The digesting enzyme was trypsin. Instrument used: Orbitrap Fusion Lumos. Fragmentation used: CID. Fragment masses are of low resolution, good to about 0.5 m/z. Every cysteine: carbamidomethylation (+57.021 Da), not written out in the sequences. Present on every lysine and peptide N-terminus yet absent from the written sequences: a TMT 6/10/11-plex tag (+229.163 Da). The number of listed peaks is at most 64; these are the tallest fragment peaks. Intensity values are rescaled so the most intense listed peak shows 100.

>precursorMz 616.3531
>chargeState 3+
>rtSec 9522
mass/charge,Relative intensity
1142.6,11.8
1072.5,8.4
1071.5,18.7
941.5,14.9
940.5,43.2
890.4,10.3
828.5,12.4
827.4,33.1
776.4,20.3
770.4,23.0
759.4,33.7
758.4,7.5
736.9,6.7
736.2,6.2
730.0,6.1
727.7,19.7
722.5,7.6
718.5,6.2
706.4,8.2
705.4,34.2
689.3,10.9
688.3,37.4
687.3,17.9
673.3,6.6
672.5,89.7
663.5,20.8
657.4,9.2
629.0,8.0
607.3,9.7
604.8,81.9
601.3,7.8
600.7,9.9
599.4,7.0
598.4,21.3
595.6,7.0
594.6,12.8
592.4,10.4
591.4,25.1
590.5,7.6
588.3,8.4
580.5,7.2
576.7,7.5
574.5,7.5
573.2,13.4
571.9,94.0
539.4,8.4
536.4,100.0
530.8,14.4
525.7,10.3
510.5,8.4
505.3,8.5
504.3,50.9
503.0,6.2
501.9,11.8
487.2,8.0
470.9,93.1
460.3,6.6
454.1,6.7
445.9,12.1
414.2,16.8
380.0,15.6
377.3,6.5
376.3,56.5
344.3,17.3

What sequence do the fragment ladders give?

The precursor's neutral mass is 1846.037 Da, given m/z 616.3531 and charge 3+.

y series, reading in from the C-terminus, initial value water plus a proton (19.018):
y1 376.3: +357.3 = K(+229.16)
y2 504.3: +128.0 = Q
y3 591.4: +87.1 = S
y4 705.4: +114.0 = N
y5 776.4: +71.0 = A
Last y -> MH+ (whole peptide): 1070.6 = an unassigned stretch

b series, reading in from the N-terminus, initial value a proton (1.007):
b 657.4: +656.4 = an unassigned stretch
b 770.4: +113.0 = L/I
b 827.4: +57.0 = G
b 940.5: +113.1 = L/I
b 1071.5: +131.0 = M
b 1142.6: +71.1 = A

What the steps support is [gap 656.4]LGLMANSQK; they leave the rest open. L stands for leucine or isoleucine, which have the same mass.

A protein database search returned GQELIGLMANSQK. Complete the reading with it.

[TMT6plex]-GQEL weighs 656.370, for the gap of 656.4.
Peptide mass: 1846.039 Da (calculated).

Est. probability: 99%
Labelled peaks: 376.3 y1+ | 377.3 y1+ isotope | 414.2 b6++ | 470.9 b7++ | 501.9 y7-H2O++ | 504.3 y2+ | 505.3 y2+ isotope | 536.4 b8++ | 539.4 y8++ | 571.9 b9++ | 591.4 y3+ | 592.4 y3+ isotope | 629.0 b10++ | 657.4 b4+ | 663.5 b11-H2O++ | 672.5 b11++ | 705.4 y4+ | 706.4 y4+ isotope | 758.4 y5-H2O+ | 770.4 b5+ | 776.4 y5+ | 827.4 b6+ | 828.5 b6+ isotope | 890.4 y6-NH3+ | 940.5 b7+ | 941.5 b7+ isotope | 1071.5 b8+ | 1072.5 b8+ isotope | 1142.6 b9+